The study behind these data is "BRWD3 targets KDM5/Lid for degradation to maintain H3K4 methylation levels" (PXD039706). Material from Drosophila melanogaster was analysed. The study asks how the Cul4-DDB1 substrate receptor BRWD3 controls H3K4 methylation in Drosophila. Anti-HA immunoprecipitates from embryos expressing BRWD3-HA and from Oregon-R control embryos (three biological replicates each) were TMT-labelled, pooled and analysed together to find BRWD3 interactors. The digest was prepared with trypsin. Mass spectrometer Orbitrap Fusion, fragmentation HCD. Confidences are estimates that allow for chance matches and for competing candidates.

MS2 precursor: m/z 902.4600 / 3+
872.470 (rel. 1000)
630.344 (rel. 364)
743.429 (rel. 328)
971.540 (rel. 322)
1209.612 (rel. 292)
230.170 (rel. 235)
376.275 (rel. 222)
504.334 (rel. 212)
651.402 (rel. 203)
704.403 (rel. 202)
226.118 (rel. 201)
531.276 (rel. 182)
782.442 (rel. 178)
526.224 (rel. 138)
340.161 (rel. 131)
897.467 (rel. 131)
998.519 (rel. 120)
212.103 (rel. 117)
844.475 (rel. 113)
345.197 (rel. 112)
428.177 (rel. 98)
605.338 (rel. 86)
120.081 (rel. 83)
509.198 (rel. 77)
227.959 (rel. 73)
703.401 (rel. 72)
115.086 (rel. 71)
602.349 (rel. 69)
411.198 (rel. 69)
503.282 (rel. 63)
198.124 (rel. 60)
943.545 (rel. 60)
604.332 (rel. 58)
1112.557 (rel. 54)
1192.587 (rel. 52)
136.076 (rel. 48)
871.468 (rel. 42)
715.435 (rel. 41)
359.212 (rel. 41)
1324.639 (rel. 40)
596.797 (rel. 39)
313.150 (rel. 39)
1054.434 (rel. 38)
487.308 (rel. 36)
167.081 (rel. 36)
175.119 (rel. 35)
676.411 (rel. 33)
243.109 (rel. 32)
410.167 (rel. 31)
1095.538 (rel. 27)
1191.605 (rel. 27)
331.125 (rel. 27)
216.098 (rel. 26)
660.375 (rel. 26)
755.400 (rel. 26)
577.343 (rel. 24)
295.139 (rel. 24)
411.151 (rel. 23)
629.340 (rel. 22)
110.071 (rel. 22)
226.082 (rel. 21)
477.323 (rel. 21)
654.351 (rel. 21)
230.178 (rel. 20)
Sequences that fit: {"(tmt)-DWVLEVPQNADPNTDMFQK(tmt)": "very strong, 99%"}
Modified residues: a TMT 6/10/11-plex tag on the N-terminus and a TMT 6/10/11-plex tag on K19
Formula: C115[13C]8H187N27[15N]2O37S
Monoisotopic mass: 2704.3572 Da
Error: +0.3 ppm
Cleavages seen: 15 of 18
Neutral mass: 2704.358 Da
Labelled peaks: 376.275 is y(1); 504.334 is y(2); 651.402 is y(3); 782.442 is y(4); 897.467 is y(5); 998.519 is y(6); 1112.557 is y(7); 1209.612 is y(8); 1324.639 is y(9); 345.197 is b(1); 531.276 is b(2); 630.344 is b(3); 743.429 is b(4); 872.470 is b(5); 971.540 is b(6); 487.308 is y(2)-NH3; 1095.538 is y(7)-NH3; 1191.605 is y(8)-H2O; 1192.587 is y(8)-NH3; 596.797 is y(8)-NH3(2+); 503.282 is a(2); 602.349 is a(3); 715.435 is a(4); 844.475 is a(5); 943.545 is a(6); 198.124 is internal-PQ-CO; 212.103 is internal-PN; 216.098 is internal-NT; 226.118 is internal-PQ; 243.109 is internal-QN; 295.139 is internal-PNT-H2O; 313.150 is internal-PNT; 331.125 is internal-NTD; 340.161 is internal-PQN; 411.198 is internal-PQNA; 428.177 is internal-DPNT; 526.224 is internal-PQNAD; 120.081 is Imm-F; 230.170 is tag ion